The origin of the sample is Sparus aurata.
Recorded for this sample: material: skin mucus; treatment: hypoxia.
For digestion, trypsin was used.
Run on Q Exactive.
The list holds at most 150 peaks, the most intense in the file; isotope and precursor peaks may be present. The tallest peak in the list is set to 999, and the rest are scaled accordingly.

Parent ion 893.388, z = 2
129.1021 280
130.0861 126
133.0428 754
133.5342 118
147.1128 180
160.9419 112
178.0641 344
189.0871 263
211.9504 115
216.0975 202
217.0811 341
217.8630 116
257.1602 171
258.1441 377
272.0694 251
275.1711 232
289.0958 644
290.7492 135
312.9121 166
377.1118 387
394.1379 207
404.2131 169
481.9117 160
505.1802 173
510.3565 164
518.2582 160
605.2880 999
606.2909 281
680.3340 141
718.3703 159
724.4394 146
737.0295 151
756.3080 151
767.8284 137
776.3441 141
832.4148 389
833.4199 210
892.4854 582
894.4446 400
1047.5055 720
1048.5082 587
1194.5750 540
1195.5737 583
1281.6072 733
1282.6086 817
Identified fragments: 129.10: y1-H2O, 130.09: y1-NH3, 133.04: immonium C(cam), 147.11: y1, 189.09: a2, 216.10: int(QS), 217.08: b2, 257.16: y2-H2O, 258.14: y2-NH3, 275.17: y2, 289.10: int(C[Carbamidomethyl]Q), 377.11: b3, 404.21: y3, 518.26: y4, 605.29: y5, 606.29: y5 iso1, 718.37: y6, 776.34: y13-H2O++, 832.41: y7, 833.42: y7 iso1, 1047.51: y9, 1048.51: y9 iso1, 1194.58: y10, 1195.57: y10 iso1, 1281.61: y11, 1282.61: y11 iso1
Proposed sequence: SEC[Carbamidomethyl]QSFSQNISNEQK - confident, 99%
Modified residues: carbamidomethylation on C3
Chemical formula: C71H112N22O30S
Intensity explained: 73%
Backbone bonds with an ion: 12 of 14
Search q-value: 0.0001
Source protein: Periplakin (PPL, A0A671V0I1)
Taxon: Sparus aurata
Measured neutral mass: 1784.761 Da
Residues the ladder does not order: S1-E2, S7-Q8